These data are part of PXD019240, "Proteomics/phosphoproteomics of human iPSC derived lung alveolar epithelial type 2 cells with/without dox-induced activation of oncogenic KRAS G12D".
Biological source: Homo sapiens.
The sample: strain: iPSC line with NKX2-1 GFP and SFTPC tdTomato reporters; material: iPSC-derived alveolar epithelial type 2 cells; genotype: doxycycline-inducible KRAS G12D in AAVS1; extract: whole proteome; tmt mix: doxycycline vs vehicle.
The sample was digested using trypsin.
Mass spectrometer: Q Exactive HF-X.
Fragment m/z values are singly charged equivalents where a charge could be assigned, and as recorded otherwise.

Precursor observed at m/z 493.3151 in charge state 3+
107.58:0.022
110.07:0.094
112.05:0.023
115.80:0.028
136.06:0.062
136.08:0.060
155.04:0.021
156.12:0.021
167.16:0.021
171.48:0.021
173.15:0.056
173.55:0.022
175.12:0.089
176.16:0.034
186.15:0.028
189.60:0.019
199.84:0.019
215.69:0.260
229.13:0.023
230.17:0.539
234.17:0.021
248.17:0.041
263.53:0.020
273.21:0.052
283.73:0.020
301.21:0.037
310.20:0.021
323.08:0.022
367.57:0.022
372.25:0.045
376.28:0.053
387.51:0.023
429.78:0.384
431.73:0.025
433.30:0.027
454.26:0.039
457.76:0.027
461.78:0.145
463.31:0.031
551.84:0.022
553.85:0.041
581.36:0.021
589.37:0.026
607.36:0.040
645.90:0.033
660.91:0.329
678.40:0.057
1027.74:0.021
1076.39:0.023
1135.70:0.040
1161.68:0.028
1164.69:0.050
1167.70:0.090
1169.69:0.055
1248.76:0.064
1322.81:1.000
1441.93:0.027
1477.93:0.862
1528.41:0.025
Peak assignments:
  230.17 cleaved tag
  273.21 a(1)
  301.21 b(1)
  372.25 b(2)
  376.28 y(1)
  463.31 y(2)
  551.84 b(8)^2+
  553.85 y(7)^2+
  589.37 y(8)^2+
  607.36 y(4)
  678.40 y(5)
  1477.93 parent
Match: (+229.16)-AAAK(+229.16)AGSSK(+229.16) (90%)
Calculated mass: 1476.9233 Da
Error: +0.1 ppm
Cleavages seen: 6 of 8
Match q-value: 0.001
Protein's organism: Homo sapiens
Precursor neutral mass: 1476.923 Da
Residues whose order the peaks leave open: A3-K4, G6-S7